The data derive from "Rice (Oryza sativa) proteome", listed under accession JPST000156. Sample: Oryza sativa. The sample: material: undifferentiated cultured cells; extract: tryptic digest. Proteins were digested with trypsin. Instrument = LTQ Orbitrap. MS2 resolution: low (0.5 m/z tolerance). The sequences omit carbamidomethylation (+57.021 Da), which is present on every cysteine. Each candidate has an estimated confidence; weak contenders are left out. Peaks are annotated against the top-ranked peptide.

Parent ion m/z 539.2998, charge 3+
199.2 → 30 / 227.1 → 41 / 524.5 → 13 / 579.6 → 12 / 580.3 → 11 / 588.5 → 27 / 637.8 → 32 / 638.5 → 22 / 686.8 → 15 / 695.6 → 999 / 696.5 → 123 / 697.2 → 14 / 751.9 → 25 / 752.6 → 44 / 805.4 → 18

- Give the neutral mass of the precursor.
  1614.878 Da, i.e. (m/z − 1.00728) × 3.

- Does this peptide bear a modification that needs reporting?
  No, none to report.

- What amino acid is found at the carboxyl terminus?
  K, lysine.

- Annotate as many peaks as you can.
  199.2 -> a2, 227.1 -> b2, 588.5 -> y9++, 637.8 -> y10++, 695.6 -> y11++, 751.9 -> y12++, 805.4 -> y6

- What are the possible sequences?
  LIDVQNKPDWFLK
Estimated probability: 0.99

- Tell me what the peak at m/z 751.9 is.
  That peak, m/z 751.9, is y12++: the last 12 residues (IDVQNKPDWFLK), charge 2+.

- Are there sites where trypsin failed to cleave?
  Missed cleavages: none.

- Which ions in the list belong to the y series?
  y6, y9, y10, y11 and y12.